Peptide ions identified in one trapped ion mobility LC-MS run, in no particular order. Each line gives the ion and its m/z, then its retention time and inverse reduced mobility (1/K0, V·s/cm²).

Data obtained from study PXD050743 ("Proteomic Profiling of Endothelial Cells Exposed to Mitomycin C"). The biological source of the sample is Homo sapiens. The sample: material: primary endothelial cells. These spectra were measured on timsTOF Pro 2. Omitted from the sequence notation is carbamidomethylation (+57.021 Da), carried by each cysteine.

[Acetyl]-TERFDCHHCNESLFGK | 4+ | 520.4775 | 21.0 min | 0.824
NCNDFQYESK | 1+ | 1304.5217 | 10.9 min | 1.537
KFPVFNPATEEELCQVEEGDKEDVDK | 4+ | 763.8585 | 40.9 min | 0.938
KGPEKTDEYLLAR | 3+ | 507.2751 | 14.5 min | 0.820
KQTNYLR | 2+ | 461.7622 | 7.0 min | 0.817
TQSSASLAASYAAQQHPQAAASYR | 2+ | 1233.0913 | 20.0 min | 1.363
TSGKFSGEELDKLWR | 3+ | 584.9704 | 31.8 min | 0.891
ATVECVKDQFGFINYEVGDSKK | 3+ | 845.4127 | 37.3 min | 1.044
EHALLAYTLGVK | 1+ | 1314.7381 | 34.5 min | 1.540
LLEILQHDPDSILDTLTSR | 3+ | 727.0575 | 59.1 min | 0.884
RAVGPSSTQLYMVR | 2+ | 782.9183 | 22.8 min | 1.043
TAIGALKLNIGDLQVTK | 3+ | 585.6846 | 48.4 min | 0.807
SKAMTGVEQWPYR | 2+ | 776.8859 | 23.0 min | 1.014
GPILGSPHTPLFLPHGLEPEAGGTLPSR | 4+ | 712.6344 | 49.6 min | 1.007
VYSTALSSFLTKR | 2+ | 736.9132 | 38.3 min | 1.072
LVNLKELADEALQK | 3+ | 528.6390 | 48.6 min | 0.753
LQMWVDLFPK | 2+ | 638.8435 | 58.8 min | 0.926
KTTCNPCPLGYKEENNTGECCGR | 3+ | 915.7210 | 11.2 min | 0.985
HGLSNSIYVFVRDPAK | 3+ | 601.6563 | 33.2 min | 0.877
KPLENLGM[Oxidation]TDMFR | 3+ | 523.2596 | 28.4 min | 0.762
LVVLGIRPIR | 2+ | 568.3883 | 36.6 min | 0.936
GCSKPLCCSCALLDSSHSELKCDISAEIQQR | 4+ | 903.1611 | 35.4 min | 1.061
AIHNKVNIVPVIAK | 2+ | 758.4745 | 23.3 min | 1.061
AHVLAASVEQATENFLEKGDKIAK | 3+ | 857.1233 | 46.3 min | 1.080
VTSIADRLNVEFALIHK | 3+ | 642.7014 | 47.3 min | 0.897
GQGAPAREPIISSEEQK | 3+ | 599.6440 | 13.0 min | 0.811
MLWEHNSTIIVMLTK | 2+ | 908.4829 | 52.5 min | 1.137
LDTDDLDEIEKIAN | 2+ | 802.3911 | 43.9 min | 1.043
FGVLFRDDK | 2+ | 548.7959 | 26.4 min | 0.894
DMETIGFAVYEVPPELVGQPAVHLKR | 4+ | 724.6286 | 55.7 min | 0.966
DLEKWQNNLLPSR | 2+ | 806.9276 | 34.7 min | 1.052
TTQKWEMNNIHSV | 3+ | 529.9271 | 22.0 min | 0.807
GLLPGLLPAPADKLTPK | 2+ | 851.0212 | 50.8 min | 1.205
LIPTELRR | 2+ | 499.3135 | 16.6 min | 0.863
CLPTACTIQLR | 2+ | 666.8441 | 29.9 min | 0.942
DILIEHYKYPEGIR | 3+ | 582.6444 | 31.9 min | 0.849
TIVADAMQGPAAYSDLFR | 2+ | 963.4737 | 53.5 min | 1.151
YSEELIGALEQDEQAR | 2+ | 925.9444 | 38.8 min | 1.103
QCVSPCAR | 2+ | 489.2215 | 7.0 min | 0.837
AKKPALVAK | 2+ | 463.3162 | 6.3 min | 0.829
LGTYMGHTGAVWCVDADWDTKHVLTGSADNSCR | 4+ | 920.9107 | 42.3 min | 1.053
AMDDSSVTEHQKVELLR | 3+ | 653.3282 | 20.9 min | 0.904
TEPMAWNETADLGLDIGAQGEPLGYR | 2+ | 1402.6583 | 55.9 min | 1.343
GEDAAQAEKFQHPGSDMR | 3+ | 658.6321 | 11.8 min | 0.901
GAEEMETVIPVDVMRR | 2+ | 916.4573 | 41.6 min | 1.131
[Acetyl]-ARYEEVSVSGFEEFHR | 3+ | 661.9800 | 37.1 min | 0.939
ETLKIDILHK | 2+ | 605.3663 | 26.6 min | 0.939
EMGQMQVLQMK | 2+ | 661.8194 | 31.1 min | 0.969
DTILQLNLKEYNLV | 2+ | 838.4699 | 58.1 min | 1.078
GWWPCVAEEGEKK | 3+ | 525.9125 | 31.4 min | 0.763